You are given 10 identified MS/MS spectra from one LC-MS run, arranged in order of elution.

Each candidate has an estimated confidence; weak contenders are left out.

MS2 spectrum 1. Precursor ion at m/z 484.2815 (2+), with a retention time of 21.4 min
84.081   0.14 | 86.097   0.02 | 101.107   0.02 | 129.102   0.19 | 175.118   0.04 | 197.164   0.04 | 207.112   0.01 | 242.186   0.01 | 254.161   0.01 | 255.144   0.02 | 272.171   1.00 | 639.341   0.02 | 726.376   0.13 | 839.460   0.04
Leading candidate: KISSYITR
Assignment confidence: 0.99
Molecular formula: C43H74N12O13
Fragment matches: {"immonium K-NH3": 84.081, "immonium L/I": 86.097, "a1": 101.107, "y1": 175.118, "b2": 242.186, "y5": 639.341, "y6": 726.376, "y7": 839.460}

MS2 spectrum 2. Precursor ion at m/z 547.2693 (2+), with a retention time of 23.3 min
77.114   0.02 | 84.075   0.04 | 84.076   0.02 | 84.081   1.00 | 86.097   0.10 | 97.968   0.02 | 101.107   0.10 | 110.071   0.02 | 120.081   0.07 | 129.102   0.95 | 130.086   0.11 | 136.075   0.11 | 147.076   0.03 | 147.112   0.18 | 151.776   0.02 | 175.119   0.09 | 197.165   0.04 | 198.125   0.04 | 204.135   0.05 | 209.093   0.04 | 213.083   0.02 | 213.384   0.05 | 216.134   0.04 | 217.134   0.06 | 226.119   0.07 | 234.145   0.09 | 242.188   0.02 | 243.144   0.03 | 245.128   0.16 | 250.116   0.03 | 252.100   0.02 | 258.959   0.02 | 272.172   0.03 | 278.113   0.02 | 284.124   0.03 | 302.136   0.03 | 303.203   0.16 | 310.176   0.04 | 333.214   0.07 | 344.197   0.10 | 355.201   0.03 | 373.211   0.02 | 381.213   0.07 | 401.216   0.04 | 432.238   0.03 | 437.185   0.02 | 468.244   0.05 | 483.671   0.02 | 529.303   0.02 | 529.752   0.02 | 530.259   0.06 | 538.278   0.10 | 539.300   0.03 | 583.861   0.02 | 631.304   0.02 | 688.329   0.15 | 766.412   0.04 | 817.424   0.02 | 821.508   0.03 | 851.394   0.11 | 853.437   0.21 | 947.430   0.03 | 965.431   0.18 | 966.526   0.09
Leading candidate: KNYGYSFSK
Assignment confidence: 0.99
Molecular formula: C51H72N12O15
Fragment matches: {"immonium K-NH3": 84.081, "a1": 101.107, "immonium F": 120.081, "y1-H2O": 129.102, "y1-NH3": 130.086, "immonium Y": 136.075, "y1": 147.112, "y2-H2O": 216.134, "b2-NH3": 226.119, "y2": 234.145, "b2": 243.144, "y3": 381.213, "y4": 468.244, "y5": 631.304, "y6": 688.329, "y7": 851.394, "b8": 947.430, "y8": 965.431}

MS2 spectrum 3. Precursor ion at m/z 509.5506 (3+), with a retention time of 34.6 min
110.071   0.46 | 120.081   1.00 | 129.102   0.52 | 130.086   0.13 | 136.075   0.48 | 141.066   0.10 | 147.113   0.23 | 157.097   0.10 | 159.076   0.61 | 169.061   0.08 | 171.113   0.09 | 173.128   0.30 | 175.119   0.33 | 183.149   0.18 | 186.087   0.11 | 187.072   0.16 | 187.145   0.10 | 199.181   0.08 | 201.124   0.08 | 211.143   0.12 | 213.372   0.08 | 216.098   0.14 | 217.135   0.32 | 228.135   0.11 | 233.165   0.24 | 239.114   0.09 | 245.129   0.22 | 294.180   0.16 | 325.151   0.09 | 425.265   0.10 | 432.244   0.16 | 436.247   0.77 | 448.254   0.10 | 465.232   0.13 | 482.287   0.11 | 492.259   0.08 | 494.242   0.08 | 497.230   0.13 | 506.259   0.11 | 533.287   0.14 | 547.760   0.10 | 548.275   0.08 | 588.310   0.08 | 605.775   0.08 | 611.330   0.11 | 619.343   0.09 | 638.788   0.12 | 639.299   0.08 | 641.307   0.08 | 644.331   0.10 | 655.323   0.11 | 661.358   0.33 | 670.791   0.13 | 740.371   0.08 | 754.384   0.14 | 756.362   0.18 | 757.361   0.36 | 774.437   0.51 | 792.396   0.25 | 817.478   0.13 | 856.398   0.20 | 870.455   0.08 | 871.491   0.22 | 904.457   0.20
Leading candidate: DAMDTHGFGM[Oxidation]SSVR
Assignment confidence: 0.90
Molecular formula: C61H95N19O23S2
Fragment matches: {"immonium H": 110.071, "immonium F": 120.081, "a2": 159.076, "b2-H2O": 169.061, "y1": 175.119, "b2": 187.072, "y4": 448.254, "y9-CH4SO(2+)": 465.232, "y9(2+)": 497.230, "y10(2+)": 547.760, "y6-CH4SO": 588.310, "y12-CH4SO(2+)": 638.788, "y12(2+)": 670.791, "y8-CH4SO": 792.396, "y8": 856.398}

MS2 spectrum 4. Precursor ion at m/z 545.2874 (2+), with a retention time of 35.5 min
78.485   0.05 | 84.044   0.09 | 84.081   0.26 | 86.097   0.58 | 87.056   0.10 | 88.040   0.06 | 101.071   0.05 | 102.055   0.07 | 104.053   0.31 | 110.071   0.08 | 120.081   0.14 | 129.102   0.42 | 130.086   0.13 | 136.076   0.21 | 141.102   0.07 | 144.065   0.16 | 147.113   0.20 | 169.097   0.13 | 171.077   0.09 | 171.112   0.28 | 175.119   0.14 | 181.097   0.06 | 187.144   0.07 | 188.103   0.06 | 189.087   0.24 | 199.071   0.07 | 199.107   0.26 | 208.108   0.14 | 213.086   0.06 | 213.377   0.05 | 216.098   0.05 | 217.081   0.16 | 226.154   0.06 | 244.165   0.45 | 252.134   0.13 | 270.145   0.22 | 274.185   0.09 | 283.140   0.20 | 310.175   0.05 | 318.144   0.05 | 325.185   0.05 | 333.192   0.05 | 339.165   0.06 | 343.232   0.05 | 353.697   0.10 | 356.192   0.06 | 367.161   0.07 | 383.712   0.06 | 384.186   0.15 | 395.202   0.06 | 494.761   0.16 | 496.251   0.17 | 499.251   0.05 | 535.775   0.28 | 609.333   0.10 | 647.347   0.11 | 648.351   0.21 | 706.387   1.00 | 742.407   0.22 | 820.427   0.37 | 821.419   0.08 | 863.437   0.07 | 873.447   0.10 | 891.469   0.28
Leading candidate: TPANPLTYGR
Assignment confidence: 0.99
Molecular formula: C48H76N14O15
Fragment matches: {"immonium L/I": 86.097, "immonium N": 87.056, "immonium Y": 136.076, "PA-CO internal": 141.102, "PA internal": 169.097, "a2": 171.112, "y1": 175.119, "b2-H2O": 181.097, "b2": 199.107, "b3-H2O": 252.134, "b3": 270.145, "PAN internal": 283.140, "NPL internal": 325.185, "y6(2+)": 353.697, "a4": 356.192, "b4-NH3": 367.161, "b4": 384.186, "y3": 395.202, "y9(2+)": 494.761, "y4": 496.251, "y5": 609.333, "y6": 706.387, "y7": 820.427, "y8-H2O": 873.447, "y8": 891.469}

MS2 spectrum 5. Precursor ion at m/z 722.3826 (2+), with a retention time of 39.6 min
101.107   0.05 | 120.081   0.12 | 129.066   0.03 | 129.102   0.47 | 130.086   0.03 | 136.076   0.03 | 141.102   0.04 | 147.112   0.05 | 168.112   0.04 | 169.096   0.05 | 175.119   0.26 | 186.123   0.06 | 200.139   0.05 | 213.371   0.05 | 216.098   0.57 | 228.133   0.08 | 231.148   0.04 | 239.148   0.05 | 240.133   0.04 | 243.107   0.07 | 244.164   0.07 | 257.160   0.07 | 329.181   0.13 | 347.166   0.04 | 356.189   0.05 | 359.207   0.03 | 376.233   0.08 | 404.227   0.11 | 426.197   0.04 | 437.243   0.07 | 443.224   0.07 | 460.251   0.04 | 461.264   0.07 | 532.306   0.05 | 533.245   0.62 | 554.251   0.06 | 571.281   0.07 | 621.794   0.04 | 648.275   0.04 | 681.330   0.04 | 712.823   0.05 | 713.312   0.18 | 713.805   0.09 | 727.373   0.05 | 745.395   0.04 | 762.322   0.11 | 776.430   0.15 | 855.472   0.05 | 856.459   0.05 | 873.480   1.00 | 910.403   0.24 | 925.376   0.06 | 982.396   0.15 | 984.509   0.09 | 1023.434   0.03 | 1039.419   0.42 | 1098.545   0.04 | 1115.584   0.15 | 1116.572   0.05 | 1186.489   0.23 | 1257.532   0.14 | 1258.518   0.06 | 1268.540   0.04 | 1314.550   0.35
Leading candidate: TNINQPPFASNIK
Assignment confidence: 0.99
Molecular formula: C64H102N18O20
Fragment matches: {"immonium K": 101.107, "immonium F": 120.081, "y1-H2O": 129.102, "y1-NH3": 130.086, "y1": 147.112, "b2": 216.098, "b3": 329.181, "INQ internal": 356.189, "b4-NH3": 426.197, "y8(2+)": 437.243, "b4": 443.224, "y5": 532.306, "b5-NH3": 554.251, "b5": 571.281, "y7": 776.430, "y8-H2O": 855.472, "y8-NH3": 856.459, "y8": 873.480, "y9-NH3": 984.509, "y10-NH3": 1098.545, "y10": 1115.584}
Probable second peptide in the scan: KGAFGGYNDWGDR (2+, m/z 721.82): y1 175.119, b2 186.123, b3 257.160, y3 347.166, b4 404.227, y4 533.245, y5 648.275, b7 681.330, b9 910.403, y7 925.376, y8 982.396, y9 1039.419, y10 1186.489, y11 1257.532, y12 1314.550

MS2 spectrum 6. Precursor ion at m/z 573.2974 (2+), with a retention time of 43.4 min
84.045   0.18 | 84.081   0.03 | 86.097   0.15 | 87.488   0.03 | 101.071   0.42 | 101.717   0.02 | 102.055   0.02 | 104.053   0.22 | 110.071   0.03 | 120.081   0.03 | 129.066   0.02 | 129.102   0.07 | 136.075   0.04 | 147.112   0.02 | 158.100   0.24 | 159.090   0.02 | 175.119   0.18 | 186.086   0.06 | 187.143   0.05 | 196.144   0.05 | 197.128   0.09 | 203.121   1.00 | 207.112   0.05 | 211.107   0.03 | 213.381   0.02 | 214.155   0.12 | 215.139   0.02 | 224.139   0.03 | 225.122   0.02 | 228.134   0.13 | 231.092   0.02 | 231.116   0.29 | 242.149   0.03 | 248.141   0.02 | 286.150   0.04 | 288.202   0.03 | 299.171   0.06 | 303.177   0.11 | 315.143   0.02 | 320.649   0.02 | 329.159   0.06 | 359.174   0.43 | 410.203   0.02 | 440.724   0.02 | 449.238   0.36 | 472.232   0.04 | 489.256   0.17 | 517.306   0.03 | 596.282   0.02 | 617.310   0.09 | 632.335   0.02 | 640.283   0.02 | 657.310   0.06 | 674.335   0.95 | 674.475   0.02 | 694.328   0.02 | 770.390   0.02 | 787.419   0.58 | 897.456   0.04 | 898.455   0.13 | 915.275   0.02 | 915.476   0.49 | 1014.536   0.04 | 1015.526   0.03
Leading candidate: MVQIGQWQR
Assignment confidence: 0.99
Molecular formula: C50H80N16O13S
Fragment matches: {"immonium Q-NH3": 84.045, "immonium L/I": 86.097, "immonium Q": 101.071, "immonium M": 104.053, "immonium W": 159.090, "y1": 175.119, "GQ internal": 186.086, "a2": 203.121, "QI-CO internal": 214.155, "VQ internal": 228.134, "b2": 231.116, "QI internal": 242.149, "y2-NH3": 286.150, "QIG internal": 299.171, "y2": 303.177, "QW internal": 315.143, "y5-NH3(2+)": 329.159, "b3": 359.174, "y3-NH3": 472.232, "y3": 489.256, "y4": 617.310, "y5-NH3": 657.310, "y5": 674.335, "y6-NH3": 770.390, "y6": 787.419, "y7-NH3": 898.455, "y7": 915.476}

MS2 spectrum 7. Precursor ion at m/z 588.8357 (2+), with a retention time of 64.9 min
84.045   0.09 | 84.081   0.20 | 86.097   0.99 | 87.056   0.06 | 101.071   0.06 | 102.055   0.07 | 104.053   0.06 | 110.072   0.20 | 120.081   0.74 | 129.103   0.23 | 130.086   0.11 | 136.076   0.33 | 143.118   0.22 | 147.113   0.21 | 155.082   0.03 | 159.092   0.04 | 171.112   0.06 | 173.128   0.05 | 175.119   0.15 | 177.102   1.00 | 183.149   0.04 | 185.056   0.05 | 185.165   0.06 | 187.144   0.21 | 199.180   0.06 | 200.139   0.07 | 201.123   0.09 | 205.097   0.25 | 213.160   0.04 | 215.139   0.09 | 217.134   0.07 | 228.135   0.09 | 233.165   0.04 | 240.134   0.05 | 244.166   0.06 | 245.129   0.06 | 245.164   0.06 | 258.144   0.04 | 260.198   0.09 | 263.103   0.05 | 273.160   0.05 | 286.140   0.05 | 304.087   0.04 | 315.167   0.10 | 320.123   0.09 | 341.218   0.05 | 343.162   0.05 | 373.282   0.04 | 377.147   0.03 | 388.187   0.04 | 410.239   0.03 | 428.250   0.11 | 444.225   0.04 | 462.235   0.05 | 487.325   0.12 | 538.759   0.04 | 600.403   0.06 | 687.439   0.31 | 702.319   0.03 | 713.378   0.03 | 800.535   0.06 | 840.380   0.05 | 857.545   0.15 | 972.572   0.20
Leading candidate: GFDGLSINLIK
Assignment confidence: 0.99
Molecular formula: C54H89N13O16
Fragment matches: {"immonium K-NH3": 84.081, "immonium L/I": 86.097, "immonium N": 87.056, "immonium F": 120.081, "y1-H2O": 129.103, "y1-NH3": 130.086, "GL-CO internal": 143.118, "y1": 147.113, "GL internal": 171.112, "LS-CO internal": 173.128, "a2": 177.102, "IN-CO internal": 200.139, "LS internal": 201.123, "b2": 205.097, "IN internal": 228.135, "GLS-H2O internal": 240.134, "GLS internal": 258.144, "y2": 260.198, "FD internal": 263.103, "DGL internal": 286.140, "SIN internal": 315.167, "b3": 320.123, "INL internal": 341.218, "y3": 373.282, "b4": 377.147, "LSIN internal": 428.250, "y4": 487.325, "y5": 600.403, "y6": 687.439, "y7": 800.535, "y8": 857.545, "y9": 972.572}

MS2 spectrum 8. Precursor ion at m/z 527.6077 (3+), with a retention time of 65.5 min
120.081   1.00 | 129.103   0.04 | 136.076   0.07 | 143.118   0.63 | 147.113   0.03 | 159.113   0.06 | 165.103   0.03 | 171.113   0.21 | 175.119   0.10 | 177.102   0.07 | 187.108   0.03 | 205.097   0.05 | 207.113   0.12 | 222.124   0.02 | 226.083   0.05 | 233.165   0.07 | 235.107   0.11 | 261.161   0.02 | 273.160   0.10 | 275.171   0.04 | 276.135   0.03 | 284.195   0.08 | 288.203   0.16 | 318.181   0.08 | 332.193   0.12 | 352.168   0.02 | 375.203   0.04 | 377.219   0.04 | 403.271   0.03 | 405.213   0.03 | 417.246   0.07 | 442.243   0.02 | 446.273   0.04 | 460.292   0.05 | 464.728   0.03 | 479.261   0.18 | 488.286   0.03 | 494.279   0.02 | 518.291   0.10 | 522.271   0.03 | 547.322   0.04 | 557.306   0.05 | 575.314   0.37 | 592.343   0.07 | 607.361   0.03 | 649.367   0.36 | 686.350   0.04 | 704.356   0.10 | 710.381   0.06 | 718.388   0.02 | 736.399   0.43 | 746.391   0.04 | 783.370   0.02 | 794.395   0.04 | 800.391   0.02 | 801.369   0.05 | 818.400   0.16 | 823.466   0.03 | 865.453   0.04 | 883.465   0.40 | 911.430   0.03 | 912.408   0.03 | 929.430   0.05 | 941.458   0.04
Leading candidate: LGIFGFQNEGTELR
Assignment confidence: 0.99
Molecular formula: C71H109N19O22
Fragment matches: {"immonium F": 120.081, "a2": 143.118, "b2": 171.113, "y1": 175.119, "FG-CO internal": 177.102, "FG internal": 205.097, "IF-CO internal": 233.165, "IF internal": 261.161, "FQ internal": 276.135, "b3": 284.195, "y2": 288.203, "GIF internal": 318.181, "FGF internal": 352.168, "GIFG internal": 375.203, "y3": 417.246, "a5": 460.292, "y8-H2O(2+)": 464.728, "b5": 488.286, "y4": 518.291, "y5-H2O": 557.306, "y5": 575.314, "y6-H2O": 686.350, "y6": 704.356, "b7-NH3": 746.391, "y7-H2O": 800.391, "y7-NH3": 801.369, "y7": 818.400, "y8-NH3": 929.430}

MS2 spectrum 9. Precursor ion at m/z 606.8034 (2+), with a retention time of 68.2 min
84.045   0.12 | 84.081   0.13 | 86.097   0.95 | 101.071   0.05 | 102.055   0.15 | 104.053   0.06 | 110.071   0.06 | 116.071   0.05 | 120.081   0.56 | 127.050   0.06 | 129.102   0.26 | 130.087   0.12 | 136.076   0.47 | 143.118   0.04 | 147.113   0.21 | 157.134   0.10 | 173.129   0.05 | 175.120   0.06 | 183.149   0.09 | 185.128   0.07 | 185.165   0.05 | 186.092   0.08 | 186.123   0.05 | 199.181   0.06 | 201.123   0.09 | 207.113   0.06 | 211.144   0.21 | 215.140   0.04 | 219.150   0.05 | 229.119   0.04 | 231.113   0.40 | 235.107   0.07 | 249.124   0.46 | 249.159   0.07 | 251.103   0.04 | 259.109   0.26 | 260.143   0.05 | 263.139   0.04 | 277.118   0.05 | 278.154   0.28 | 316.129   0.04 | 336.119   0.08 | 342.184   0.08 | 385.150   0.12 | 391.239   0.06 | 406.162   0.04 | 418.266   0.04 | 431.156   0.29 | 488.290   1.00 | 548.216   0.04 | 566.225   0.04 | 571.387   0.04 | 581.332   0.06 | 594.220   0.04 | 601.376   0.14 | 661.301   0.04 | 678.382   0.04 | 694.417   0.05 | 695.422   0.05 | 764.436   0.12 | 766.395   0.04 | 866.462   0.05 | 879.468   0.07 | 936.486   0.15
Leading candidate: EFGDYIPLMK
Assignment confidence: 0.99
Molecular formula: C57H85N11O16S
Fragment matches: {"immonium E-H2O": 84.045, "immonium K-NH3": 84.081, "immonium L/I": 86.097, "a1": 102.055, "immonium M": 104.053, "immonium F": 120.081, "y1-H2O": 129.102, "y1-NH3": 130.087, "immonium Y": 136.076, "y1": 147.113, "IP-CO internal": 183.149, "IP internal": 211.144, "a2": 249.124, "b2-H2O": 259.109, "y2-H2O": 260.143, "b2": 277.118, "y2": 278.154, "b3-H2O": 316.129, "GDY internal": 336.119, "PLM internal": 342.184, "y3": 391.239, "b4-H2O": 431.156, "y4": 488.290, "b5-H2O": 594.220, "y5": 601.376, "y6": 764.436, "y7": 879.468, "y8": 936.486}

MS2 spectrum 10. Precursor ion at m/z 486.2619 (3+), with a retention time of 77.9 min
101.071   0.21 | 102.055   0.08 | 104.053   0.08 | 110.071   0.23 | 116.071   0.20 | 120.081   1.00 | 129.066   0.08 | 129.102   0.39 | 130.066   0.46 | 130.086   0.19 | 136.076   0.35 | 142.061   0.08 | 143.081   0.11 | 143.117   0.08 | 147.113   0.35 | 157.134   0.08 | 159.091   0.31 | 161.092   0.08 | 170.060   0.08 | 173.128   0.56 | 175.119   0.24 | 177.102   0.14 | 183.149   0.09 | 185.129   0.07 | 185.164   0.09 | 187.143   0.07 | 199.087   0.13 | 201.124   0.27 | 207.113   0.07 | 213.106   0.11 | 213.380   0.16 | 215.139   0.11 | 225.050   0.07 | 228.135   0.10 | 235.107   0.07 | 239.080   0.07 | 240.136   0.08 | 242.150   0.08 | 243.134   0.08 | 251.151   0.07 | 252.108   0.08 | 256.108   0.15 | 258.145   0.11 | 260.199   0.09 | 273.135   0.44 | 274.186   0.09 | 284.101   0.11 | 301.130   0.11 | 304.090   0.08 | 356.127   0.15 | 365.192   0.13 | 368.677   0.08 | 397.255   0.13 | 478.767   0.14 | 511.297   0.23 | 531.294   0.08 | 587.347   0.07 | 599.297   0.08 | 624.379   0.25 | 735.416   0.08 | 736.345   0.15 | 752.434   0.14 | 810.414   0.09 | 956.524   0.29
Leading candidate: NWSLGFQINHIK
Assignment confidence: 0.99
Molecular formula: C68H101N19O17
Fragment matches: {"immonium Q": 101.071, "immonium H": 110.071, "immonium F": 120.081, "y1-H2O": 129.102, "y1-NH3": 130.086, "y1": 147.113, "immonium W": 159.091, "SLG internal": 258.145, "y2": 260.199, "a2": 273.135, "b2-NH3": 284.101, "b2": 301.130, "INH internal": 365.192, "y3": 397.255, "y8(2+)": 478.767, "y4": 511.297, "b10(2+)": 599.297, "y5": 624.379, "y6-NH3": 735.416, "y6": 752.434, "y8": 956.524}

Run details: The sample was prepared from Maribacter sp. MAR_2009_72. Experimental condition: strain: MAR_2009_72 (DSM 29384); material: cells; medium: HaHa_100V with 0.3 g/L casamino acids; treatment: galactose; dose: 2 g/L; time: harvest at OD600 0.25. Cleaved with trypsin. Data were collected with HCD fragmentation on Q Exactive HF.